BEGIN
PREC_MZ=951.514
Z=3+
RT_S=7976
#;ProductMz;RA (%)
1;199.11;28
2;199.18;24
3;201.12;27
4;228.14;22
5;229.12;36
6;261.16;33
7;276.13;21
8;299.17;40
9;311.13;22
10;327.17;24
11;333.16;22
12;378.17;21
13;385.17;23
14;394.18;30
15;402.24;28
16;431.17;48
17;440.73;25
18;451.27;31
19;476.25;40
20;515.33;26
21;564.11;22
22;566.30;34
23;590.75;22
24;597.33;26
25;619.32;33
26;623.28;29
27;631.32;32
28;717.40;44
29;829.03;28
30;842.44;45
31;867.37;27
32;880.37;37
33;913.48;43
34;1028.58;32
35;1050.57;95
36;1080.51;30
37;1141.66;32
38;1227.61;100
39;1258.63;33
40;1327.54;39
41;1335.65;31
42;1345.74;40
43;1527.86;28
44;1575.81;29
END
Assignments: 402.24 y3 +NLR, 515.33 y4 +L, 1028.58 y9, 1141.66 y10 +L, 1345.74 y12 +GF, 394.18 b4, 717.40 b7 +PIL, 440.73 b8(2+) +Y, 476.25 b9(2+) +A, 1050.57 b10 +V, 276.13 AGF internal
Possible sequences:
1. [Carbamidomethyl]-GHAAPILYAVWAEAGFLAEAELLNLR, 30%
2. GH[Carbamidomethyl]AAPILYAVWAEAGFLAEAELLNLR, 5%
Neutral mass: 2851.520 Da

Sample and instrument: Source organism: Homo sapiens. Enzymatic digestion was performed using trypsin. For these measurements the instrument was Q Exactive and fragmentation was done by HCD.